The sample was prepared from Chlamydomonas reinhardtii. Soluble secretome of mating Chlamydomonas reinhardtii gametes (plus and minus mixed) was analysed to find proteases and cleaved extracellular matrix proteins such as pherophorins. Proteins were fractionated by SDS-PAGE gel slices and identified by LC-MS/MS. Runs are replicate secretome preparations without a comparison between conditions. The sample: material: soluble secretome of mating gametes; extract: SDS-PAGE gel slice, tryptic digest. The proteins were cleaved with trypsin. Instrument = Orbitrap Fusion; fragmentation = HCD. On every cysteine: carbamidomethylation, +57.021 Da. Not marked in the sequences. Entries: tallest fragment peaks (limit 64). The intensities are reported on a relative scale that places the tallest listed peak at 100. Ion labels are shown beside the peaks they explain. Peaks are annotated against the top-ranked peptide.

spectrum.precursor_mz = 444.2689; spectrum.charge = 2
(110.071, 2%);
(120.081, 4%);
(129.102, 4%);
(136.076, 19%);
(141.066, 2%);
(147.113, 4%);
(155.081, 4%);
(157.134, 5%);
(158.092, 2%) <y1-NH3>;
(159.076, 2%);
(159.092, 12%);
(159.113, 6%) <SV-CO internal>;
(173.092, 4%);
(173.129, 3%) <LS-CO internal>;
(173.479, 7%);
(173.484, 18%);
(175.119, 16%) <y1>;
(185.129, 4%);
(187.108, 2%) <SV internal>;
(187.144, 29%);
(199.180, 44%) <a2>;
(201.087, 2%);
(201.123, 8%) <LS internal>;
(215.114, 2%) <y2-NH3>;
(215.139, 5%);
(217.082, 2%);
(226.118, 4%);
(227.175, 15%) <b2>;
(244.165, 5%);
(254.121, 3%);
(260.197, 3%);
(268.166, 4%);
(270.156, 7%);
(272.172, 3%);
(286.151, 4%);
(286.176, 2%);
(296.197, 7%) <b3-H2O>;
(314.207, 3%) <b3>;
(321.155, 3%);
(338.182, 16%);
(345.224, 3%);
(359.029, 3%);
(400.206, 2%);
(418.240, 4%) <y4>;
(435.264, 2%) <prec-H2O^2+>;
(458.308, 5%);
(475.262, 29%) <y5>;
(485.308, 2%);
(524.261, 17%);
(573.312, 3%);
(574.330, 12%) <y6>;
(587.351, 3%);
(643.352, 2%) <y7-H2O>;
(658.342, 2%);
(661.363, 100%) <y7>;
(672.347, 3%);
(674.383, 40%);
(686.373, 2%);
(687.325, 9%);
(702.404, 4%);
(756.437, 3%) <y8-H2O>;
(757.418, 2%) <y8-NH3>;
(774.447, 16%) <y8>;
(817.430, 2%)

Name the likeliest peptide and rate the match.
ILSVGSVGR
How sure: confident

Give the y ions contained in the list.
y1, y4, y5, y6, y7 and y8.

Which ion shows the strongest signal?
The peak at m/z 661.363 comes from y7, that is, the last 7 residues (SVGSVGR), charge 1+.

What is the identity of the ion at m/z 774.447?
At m/z 774.447: y8, corresponding to the last 8 residues (LSVGSVGR), charge 1+.

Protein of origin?
Nucleoside phosphorylase domain-containing protein (CHLRE_08g363300v5, A0A2K3DGN8), residues 95 to 103.